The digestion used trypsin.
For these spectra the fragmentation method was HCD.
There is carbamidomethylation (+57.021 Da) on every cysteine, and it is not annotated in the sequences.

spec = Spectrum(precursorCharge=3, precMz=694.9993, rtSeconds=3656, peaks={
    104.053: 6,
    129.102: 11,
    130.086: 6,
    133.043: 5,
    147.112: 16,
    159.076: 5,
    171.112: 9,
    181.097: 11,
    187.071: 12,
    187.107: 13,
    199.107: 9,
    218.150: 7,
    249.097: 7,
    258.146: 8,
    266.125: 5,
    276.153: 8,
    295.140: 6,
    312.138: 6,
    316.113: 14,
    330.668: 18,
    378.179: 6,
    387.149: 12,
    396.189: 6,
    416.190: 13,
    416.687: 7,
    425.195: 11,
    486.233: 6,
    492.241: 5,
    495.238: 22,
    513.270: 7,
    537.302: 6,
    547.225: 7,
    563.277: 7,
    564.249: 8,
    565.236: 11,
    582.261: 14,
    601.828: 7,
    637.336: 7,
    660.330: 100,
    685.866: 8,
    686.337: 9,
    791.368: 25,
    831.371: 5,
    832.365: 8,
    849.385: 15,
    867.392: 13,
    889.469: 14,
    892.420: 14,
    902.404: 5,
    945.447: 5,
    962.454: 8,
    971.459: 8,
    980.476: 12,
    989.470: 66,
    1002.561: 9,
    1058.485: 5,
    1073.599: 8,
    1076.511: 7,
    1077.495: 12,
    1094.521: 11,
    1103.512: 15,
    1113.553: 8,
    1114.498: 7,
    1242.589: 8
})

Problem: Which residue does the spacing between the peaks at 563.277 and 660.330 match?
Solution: The spacing comes out at 97.053. That corresponds to proline (P), residue mass 97.053.

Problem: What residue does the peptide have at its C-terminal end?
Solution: T = threonine.

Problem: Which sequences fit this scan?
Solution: QHSQTPSTLNPTMPASERT
Confidence: 0.99

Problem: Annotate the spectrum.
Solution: y4 at 492.24, y5 at 563.28, y6 at 660.33, y6 2+ at 330.67, y7 at 791.37, y7 2+ at 396.19, y8 at 892.42, y9 at 989.47, y9 2+ at 495.24, y10 at 1103.51, b2 at 266.13, b5 at 582.26, b8 at 867.39, b9 at 980.48, b10 at 1094.52, y9-H2O at 971.46, y9-H2O 2+ at 486.23, b2-NH3 at 249.10, b5-H2O at 564.25, b5-NH3 at 565.24, b8-H2O at 849.39, b8-H2O 2+ at 425.20, b10-H2O at 1076.51, b10-NH3 at 1077.50, int AS at 159.08, int TP-CO at 171.11, int TP-H2O at 181.10, int TP at 199.11, int PSTLN at 513.27, imm M at 104.05

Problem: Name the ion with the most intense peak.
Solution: The ion at m/z 660.330 is y6, corresponding to the last 6 residues (PASERT), charge 1+.

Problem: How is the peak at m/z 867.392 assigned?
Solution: The peak at m/z 867.392 belongs to b8, i.e. the first 8 residues (QHSQTPST), charge 1+.

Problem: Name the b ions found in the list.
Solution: b2, b5, b8, b9 and b10.

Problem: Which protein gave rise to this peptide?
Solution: Ras/Rap GTPase-activating protein SynGAP (SYNGAP1, Q96PV0), residues 1136 to 1154.